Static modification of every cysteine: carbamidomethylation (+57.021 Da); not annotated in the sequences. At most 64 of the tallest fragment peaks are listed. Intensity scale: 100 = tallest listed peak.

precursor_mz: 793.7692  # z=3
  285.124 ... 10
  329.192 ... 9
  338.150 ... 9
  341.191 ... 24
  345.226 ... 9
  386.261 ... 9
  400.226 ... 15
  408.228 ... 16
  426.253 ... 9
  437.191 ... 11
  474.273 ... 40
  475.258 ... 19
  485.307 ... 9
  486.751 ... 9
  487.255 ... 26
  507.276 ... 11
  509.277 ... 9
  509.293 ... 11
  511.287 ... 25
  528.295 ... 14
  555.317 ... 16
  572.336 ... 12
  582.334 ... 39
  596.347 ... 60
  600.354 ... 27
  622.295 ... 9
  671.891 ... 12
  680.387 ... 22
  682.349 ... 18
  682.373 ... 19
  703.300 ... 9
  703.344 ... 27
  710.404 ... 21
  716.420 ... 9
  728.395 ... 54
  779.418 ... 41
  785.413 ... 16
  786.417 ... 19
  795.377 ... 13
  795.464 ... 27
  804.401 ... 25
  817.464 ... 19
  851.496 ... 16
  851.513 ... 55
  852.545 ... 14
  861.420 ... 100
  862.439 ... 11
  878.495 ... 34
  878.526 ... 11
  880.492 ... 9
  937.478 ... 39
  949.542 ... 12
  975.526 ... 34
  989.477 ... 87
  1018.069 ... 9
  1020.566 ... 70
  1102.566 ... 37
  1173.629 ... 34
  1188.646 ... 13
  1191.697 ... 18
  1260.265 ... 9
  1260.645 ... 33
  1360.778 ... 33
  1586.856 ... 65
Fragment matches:
y5: 485.307
y9: 851.496
y9++: 426.253
y13: 1191.697
y13++: 596.347
y15++: 680.387
b8: 682.349
b9: 779.418
b11++: 475.258
b12: 1020.566
b14: 1188.646
Sequence: KGPGGDVAPVAAPAPAATPAPTAAVPK (40%)

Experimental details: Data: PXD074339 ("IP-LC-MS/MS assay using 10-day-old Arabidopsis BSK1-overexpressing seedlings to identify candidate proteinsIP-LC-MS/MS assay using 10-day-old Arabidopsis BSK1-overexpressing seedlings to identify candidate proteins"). Sample from Arabidopsis thaliana. Sample details: material: seedlings; time: 10 days; extract: anti-GFP immunoprecipitation. Proteins were digested with trypsin. Mass spectrometer timsTOF Pro, fragmentation CID.